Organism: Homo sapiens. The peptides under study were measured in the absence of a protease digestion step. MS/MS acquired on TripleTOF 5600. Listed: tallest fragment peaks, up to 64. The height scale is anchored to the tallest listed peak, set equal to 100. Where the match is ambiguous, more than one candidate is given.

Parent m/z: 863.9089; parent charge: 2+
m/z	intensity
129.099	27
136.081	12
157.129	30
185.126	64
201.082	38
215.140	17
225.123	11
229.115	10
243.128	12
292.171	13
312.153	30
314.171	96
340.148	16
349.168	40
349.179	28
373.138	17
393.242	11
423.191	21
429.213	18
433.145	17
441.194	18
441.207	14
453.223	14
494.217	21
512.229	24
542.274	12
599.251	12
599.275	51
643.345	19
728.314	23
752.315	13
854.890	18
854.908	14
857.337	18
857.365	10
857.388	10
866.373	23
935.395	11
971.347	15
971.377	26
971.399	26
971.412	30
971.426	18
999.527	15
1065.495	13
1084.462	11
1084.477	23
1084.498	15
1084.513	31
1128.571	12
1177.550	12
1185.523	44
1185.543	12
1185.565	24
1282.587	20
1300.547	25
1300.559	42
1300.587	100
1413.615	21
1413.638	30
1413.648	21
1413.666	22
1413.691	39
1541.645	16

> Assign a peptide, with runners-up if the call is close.
IAELDTLNEESYKDS [firm, 99%]

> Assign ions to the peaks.
mz,ion
157.129,a2
185.126,b2
215.140,TL internal
229.115,LD internal
292.171,YK internal
314.171,b3
349.168,y3
373.138,NEE internal
494.217,y4-H2O
512.229,y4
542.274,b5
599.275,y5
643.345,b6
728.314,y6
854.908,parent-H2O++
857.365,y7
971.399,y8
999.527,b9
1084.477,y9
1128.571,b10
1185.523,y10
1282.587,y11-H2O
1300.559,y11
1413.638,y12

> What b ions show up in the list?
b2, b3, b5, b6, b9 and b10.

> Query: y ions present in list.
y3, y4, y5, y6, y7, y8, y9, y10, y11 and y12.

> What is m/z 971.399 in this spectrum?
That's y8 at m/z 971.399, in other words the last 8 residues (NEESYKDS), charge 1+.